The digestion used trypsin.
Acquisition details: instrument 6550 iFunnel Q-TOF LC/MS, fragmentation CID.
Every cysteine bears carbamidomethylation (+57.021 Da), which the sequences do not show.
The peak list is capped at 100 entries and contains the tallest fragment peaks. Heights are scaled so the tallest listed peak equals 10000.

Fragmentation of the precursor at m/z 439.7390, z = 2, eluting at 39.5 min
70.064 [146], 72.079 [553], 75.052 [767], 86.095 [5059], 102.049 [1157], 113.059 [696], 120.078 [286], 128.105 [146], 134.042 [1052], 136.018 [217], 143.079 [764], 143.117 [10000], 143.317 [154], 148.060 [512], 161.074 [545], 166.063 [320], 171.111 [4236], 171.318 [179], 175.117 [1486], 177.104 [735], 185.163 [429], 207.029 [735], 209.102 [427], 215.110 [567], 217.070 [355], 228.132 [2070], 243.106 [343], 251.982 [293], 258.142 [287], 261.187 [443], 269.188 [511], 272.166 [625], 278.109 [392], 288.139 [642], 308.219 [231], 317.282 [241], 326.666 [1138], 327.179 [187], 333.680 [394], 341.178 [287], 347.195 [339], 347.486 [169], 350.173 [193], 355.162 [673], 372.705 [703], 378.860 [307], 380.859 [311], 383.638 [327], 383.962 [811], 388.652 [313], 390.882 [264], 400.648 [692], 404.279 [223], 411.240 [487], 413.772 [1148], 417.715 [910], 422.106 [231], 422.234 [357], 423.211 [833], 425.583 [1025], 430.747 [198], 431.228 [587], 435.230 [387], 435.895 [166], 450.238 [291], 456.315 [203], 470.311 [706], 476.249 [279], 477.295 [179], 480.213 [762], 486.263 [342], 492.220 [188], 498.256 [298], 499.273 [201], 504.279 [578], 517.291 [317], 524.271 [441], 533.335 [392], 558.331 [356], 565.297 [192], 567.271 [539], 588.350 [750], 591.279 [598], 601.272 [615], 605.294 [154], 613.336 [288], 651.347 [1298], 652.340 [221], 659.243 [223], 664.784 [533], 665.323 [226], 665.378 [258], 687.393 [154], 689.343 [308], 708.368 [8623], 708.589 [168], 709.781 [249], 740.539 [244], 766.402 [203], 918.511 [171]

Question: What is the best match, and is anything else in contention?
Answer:
1) GIGFETVR	highly likely

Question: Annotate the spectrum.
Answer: 175.117: y1 | 504.279: y4 | 651.347: y5 | 708.368: y6 | 171.111: b2 | 228.132: b3 | 605.294: b6 | 486.263: y4-H2O | 143.117: a2 | 431.228: precursor-NH3++ | 72.079: Imm-V | 86.095: Imm-L/I

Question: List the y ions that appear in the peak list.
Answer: y1, y4, y5 and y6.

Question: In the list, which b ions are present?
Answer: b2, b3 and b6.